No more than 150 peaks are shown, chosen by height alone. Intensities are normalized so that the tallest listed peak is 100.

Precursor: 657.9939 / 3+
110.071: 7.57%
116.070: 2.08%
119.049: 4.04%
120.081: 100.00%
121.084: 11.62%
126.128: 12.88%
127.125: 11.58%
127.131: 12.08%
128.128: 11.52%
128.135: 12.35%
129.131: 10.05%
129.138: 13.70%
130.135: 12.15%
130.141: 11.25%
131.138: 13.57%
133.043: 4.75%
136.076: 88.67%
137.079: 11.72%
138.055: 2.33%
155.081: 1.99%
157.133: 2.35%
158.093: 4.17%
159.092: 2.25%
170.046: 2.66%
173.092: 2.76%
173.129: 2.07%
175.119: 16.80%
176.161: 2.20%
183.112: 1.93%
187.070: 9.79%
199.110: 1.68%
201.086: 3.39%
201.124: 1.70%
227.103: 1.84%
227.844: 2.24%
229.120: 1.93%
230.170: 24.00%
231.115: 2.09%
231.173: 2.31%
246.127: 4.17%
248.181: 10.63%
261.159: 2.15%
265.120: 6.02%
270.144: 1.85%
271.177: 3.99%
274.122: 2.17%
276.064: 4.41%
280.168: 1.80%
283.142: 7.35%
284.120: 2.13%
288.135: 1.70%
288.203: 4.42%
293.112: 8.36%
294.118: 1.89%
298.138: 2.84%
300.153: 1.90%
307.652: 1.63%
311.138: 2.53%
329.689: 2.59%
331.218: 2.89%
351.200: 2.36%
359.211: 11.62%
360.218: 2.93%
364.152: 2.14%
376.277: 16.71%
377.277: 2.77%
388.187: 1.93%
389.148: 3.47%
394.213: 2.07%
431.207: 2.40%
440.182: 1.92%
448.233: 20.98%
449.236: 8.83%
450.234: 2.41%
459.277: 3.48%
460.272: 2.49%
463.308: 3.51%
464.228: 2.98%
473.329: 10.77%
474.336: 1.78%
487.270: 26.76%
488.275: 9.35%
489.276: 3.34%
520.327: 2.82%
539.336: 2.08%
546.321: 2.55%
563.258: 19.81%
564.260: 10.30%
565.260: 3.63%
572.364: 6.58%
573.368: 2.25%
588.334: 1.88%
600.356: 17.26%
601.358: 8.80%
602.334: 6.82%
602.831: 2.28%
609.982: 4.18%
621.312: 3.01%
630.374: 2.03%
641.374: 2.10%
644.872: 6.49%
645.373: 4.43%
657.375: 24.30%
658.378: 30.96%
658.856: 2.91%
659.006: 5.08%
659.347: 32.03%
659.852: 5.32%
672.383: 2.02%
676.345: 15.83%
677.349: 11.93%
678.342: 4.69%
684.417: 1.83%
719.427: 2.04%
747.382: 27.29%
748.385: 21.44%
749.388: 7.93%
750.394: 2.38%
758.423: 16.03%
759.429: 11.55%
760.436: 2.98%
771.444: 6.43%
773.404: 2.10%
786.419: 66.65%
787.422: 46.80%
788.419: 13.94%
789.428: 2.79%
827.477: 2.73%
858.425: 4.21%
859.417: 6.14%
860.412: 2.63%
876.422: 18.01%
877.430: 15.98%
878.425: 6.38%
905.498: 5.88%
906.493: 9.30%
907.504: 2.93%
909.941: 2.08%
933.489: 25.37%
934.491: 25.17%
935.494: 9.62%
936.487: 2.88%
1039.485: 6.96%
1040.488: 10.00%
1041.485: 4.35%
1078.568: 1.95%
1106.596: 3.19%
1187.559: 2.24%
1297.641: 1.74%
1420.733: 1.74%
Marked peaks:
175.119	y1
288.203	y2
448.233	y3
563.258	y4
676.345	y5
747.382	y6
876.422	y7
1039.485	y8
359.211	b1
487.270	b2
600.356	b3
786.419	b5
933.489	b6
158.093	y1-NH3
271.177	y2-NH3
431.207	y3-NH3
331.218	a1
459.277	a2
572.364	a3
758.423	a5
905.498	a6
173.092	int. EA-CO
187.070	int. GE
201.086	int. EA
201.124	int. LD-CO
229.120	int. LD
246.127	int. C[+57.0215]L-CO
265.120	int. YE-CO
274.122	int. C[+57.0215]L
276.064	int. DC[+57.0215]
283.142	int. FY-CO
293.112	int. YE
300.153	int. LGE
311.138	int. FY
364.152	int. YEA
389.148	int. LDC[+57.0215]
440.182	int. EFY
120.081	imm. F
133.043	imm. C(cam)
136.076	imm. Y
230.170	cleaved tag
126.128	reporter
127.125	reporter
127.131	reporter
128.128	reporter
128.135	reporter
129.131	reporter
129.138	reporter
130.135	reporter
130.141	reporter
131.138	reporter
121.084	imm. F isotope
137.079	imm. Y isotope
231.173	cleaved tag isotope
294.118	int. YE isotope
449.236	y3 isotope
488.275	b2 isotope
489.276	b2 2nd isotope
564.260	y4 isotope
565.260	y4 2nd isotope
573.368	a3 isotope
601.358	b3 isotope
677.349	y5 isotope
748.385	y6 isotope
749.388	y6 2nd isotope
750.394	y6 3rd isotope
759.429	a5 isotope
760.436	a5 2nd isotope
787.422	b5 isotope
788.419	b5 2nd isotope
789.428	b5 3rd isotope
877.430	y7 isotope
934.491	b6 isotope
935.494	b6 2nd isotope
Candidates:
1. [+229.1629]-EQLGEFYEALDC[+57.0215]LR: confident, 99%
Mods: a TMT 6/10/11-plex tag on the N-terminus and carbamidomethylation on C12
Calculated mass: 1970.9611 Da
Precursor mass error: -0.6 ppm
Matched intensity: 74%
Bonds covered: 12 of 13
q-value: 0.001
Species: Homo sapiens
Order not fixed by the main ion series: G4-E5

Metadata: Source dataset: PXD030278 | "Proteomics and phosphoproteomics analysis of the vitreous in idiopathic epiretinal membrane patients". The sample under study is from Homo sapiens. Recorded for this sample: material: vitreous humor. Proteins were proteolysed with trypsin. Acquired on Orbitrap Exploris 480 with HCD.